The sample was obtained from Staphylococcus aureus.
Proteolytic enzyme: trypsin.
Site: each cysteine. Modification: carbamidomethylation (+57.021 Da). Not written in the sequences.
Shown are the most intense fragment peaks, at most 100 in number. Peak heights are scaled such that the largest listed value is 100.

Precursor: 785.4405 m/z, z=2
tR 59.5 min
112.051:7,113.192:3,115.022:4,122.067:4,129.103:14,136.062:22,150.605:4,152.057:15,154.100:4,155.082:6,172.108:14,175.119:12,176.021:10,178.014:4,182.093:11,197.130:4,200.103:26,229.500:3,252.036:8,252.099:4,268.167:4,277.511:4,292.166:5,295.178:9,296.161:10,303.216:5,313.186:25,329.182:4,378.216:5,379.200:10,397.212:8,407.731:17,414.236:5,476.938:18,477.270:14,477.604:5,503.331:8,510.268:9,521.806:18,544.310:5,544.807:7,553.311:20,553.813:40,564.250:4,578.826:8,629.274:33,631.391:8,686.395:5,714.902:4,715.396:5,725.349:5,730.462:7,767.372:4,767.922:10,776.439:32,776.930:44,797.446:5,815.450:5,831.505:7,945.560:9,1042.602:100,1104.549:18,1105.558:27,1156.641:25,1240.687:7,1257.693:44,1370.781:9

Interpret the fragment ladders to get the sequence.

Taking the precursor at m/z 785.4405 with its charge of 2+, we get a neutral mass of 1568.866 Da.

Stepping through the y ions from the C-terminus, beginning from water plus a proton (19.018):
y1 175.119: +156.101 = R
y2 303.216: +128.097 = K
y4 503.331: +200.115 = tentatively L/I + S, or T + V, order unknown
y5 631.391: +128.060 = Q
y6 730.462: +99.071 = V
y7 831.505: +101.043 = T
y8 945.560: +114.055 = N
y9 1042.602: +97.042 = P
y10 1156.641: +114.039 = N
y11 1257.693: +101.052 = T
y12 1370.781: +113.088 = L/I
Last y ion to MH+: 199.09 = tentatively A + Q, order unknown

The b series is read from the N-terminus and starts from a proton (1.007):
b2 200.103: +199.096 = tentatively A + Q, order unknown
b3 313.186: +113.083 = L/I
b4 414.236: +101.050 = T

Putting the steps together: <gap 199.096>LTNPNTVQ<gap 200.115>KR. This is not a full sequence. Leu and Ile weigh the same, so both are written L.

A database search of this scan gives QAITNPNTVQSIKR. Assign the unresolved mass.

199.096: QA, 199.096 by calculation
200.115: SI, 200.116 by calculation
Whole peptide: calculated 1568.863 Da, measured 1568.866.

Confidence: almost certain
Explained peaks: 1042.602 is y9, 776.930 is p-NH3 2+, 1257.693 is y11, 776.439 is p-H2O 2+, 200.103 is b2, 313.186 is b3, 1156.641 is y10, 521.806 is y9 2+, 172.108 is a2, 175.119 is y1, 182.093 is b2-H2O, 296.161 is b3-NH3, 945.560 is y8, 510.268 is b5-H2O, 295.178 is b3-H2O, 1370.781 is y12, 631.391 is y5, 578.826 is y10 2+, 503.331 is y4, 397.212 is b4-NH3, 831.505 is y7, 730.462 is y6, 414.236 is b4, 303.216 is y2, 329.182 is int(ITN)